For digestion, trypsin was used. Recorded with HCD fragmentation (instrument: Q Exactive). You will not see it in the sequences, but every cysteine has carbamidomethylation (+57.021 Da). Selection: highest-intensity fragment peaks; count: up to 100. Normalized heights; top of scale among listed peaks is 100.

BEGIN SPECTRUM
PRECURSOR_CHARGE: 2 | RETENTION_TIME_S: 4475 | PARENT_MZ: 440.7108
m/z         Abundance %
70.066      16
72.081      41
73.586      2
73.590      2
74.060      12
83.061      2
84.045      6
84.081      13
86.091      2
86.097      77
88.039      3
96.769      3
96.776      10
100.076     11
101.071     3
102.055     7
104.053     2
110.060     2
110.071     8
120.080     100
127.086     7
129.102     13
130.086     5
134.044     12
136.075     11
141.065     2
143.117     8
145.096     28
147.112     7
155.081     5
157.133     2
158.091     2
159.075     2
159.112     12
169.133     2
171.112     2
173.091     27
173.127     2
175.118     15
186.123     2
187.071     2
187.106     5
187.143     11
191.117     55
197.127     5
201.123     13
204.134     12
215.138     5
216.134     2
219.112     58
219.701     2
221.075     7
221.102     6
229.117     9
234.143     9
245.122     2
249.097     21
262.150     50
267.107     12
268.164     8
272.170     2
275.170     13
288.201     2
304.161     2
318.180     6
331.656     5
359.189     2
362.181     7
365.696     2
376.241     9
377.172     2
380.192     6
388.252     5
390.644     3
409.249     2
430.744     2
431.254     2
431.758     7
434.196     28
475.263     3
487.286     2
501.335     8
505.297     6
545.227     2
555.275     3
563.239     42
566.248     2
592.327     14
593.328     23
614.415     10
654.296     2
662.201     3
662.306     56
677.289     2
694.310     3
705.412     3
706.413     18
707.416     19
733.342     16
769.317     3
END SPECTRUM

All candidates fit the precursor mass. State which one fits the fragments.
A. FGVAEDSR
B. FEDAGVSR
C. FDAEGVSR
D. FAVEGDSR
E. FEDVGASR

D, which is FAVEGDSR. Matching b and y ions: 5 for A, 3 for B, 3 for C, 10 for D and 3 for E.

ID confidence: very strong, 99%
Interpreted peaks: 72.081 is imm V | 84.045 is imm E-H2O | 88.039 is imm D | 102.055 is imm E | 120.080 is imm F | 143.117 is int(AV-CO) | 158.091 is y(1)-NH3 | 159.075 is int(EG-CO) | 171.112 is int(AV) | 175.118 is y(1) | 187.071 is int(EG) | 191.117 is a(2) | 201.123 is int(VE-CO) | 219.112 is b(2) | 229.117 is int(VE) | 245.122 is y(2)-NH3 | 262.150 is y(2) | 318.180 is b(3) | 331.656 is y(6)++ | 377.172 is y(3) | 434.196 is y(4) | 545.227 is y(5)-H2O | 563.239 is y(5) | 662.306 is y(6) | 733.342 is y(7)